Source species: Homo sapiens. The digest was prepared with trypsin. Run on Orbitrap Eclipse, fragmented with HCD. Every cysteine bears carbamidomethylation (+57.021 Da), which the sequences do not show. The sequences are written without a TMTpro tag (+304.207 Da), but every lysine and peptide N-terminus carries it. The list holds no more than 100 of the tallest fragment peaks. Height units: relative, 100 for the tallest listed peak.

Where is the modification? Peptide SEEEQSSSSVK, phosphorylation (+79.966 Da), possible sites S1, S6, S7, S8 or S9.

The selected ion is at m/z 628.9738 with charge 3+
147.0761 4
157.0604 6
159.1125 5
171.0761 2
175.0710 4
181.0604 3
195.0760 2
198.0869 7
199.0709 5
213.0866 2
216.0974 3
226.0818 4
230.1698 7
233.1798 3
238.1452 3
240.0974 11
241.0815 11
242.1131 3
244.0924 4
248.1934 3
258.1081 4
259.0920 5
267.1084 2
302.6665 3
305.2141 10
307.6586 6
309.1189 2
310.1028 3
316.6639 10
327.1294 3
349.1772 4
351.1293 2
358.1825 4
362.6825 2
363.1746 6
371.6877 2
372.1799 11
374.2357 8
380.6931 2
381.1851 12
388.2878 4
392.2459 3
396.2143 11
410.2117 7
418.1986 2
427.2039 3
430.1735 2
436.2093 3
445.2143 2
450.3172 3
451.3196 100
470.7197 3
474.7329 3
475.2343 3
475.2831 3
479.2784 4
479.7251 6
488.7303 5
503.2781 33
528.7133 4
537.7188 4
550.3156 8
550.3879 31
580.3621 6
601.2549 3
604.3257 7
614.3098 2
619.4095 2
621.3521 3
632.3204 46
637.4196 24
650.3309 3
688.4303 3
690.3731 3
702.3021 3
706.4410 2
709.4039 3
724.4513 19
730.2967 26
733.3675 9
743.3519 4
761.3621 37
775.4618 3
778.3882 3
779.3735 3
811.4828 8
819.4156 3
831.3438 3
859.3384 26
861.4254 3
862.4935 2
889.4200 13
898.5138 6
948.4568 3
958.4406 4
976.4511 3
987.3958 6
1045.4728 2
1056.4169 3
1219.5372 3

S[Phospho]EEEQSSSSVK, with S1 as the site. A modification at S1 accounts for b(3) at 730.2967, b(4) at 859.3384 and y(6) at 898.5138, whereas one at S6 does not. Evidence: b(3) at 730.2967, y(5) at 811.4828 and b(4) at 859.3384. Fits S1. Does not fit S7. Looking at y(4) at 724.4513, b(3) at 730.2967 and b(4) at 859.3384, the match is with S1, not with S8.

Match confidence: confident
Identified fragments: y(1) at 451.3196 | b(3)-H3PO4 at 632.3204 | b(4)-H3PO4 at 761.3621 | b(2)-H3PO4 at 503.2781 | y(2) at 550.3879 | b(3) at 730.2967 | b(4) at 859.3384 | y(3) at 637.4196 | y(4) at 724.4513 | b(5)-H3PO4 at 889.4200 | int(EQ-H2O) at 240.0974 | int(EE-H2O) at 241.0815 | cleaved tag at 305.2141 | y(5) at 811.4828 | int(QS-H2O) at 198.0869 | y(6) at 898.5138 | b(5) at 987.3958 | int(SS-H2O) at 157.0604 | int(EE) at 259.0920 | int(SS-CO) at 147.0761 | int(EQ) at 258.1081 | int(SS) at 175.0710 | b(2) at 601.2549 | int(QS) at 216.0974 | b(6)-H3PO4 at 976.4511 | a(3) at 702.3021 | a(4) at 831.3438 | b(6)-H2O at 1056.4169 | y(4)-H2O at 706.4410 | y(3)-H2O at 619.4095